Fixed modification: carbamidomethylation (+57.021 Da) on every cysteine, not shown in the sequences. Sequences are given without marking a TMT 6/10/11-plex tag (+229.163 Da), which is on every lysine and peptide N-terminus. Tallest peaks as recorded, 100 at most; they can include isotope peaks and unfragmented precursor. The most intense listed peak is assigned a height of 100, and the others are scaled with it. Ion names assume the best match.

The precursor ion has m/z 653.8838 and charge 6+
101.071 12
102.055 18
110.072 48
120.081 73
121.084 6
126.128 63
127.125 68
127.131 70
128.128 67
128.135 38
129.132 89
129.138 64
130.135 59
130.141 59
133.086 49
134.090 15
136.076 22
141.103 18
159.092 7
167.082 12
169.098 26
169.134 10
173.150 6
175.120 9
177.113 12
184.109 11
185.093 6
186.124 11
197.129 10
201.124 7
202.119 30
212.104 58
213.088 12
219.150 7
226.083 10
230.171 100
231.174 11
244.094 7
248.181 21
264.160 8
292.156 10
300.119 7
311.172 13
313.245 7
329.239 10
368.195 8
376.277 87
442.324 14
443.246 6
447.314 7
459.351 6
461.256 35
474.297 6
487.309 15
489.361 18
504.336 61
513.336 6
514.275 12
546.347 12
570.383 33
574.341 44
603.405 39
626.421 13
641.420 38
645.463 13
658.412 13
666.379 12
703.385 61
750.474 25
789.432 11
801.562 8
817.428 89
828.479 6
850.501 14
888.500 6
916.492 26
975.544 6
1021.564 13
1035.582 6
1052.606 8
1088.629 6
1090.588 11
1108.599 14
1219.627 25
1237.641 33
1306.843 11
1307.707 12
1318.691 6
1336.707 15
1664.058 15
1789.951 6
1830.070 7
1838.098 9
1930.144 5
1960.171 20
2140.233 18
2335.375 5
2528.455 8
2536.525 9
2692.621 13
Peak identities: 101.071 immonium Q, 102.055 immonium E, 120.081 immonium F, 121.084 immonium F isotope, 126.128 reporter, 127.125 reporter, 127.131 reporter, 128.128 reporter, 128.135 reporter, 129.132 reporter, 129.138 reporter, 130.135 reporter, 130.141 reporter, 230.171 whole tag, 231.174 whole tag isotope, 311.172 int(NVP), 368.195 int(PNVG), 376.277 y1, 443.246 b3-H2O, 461.256 b3, 487.309 y2-NH3, 504.336 y2, 546.347 a4, 574.341 b4, 603.405 y3, 703.385 b5, 750.474 y4, 789.432 a6, 817.428 b6, 888.500 a7, 916.492 b7, 975.544 b15-H2O^2+, 1088.629 y7-NH3, 1838.098 y11, 2536.525 y15, 2692.621 y17
Possible peptides: {"SGSLENVPNVGVNKNIFLKDQNIFVQK": "fairly confident"}
Formula: C166[13C]16H297N41[15N]4O49
Calculated mass: 3917.2550 Da
Precursor error: +1.1 ppm
Share of listed intensity explained: 60%
Cleavages seen: 12 of 26
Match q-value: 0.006
Protein: Biliverdin reductase A (BLVRA, P53004)
Location: 235-261
Protein's organism: Homo sapiens
Neutral mass: 3917.259 Da

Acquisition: The sample comes from Homo sapiens. Recorded for this sample: strain: iPSC line with NKX2-1 GFP and SFTPC tdTomato reporters; material: iPSC-derived alveolar epithelial type 2 cells; genotype: doxycycline-inducible KRAS G12D in AAVS1; extract: whole proteome; tmt mix: doxycycline vs vehicle. The sample was digested using trypsin. Which instrument? Q Exactive HF-X. Charge deconvolution was applied to those fragments whose charge was readable.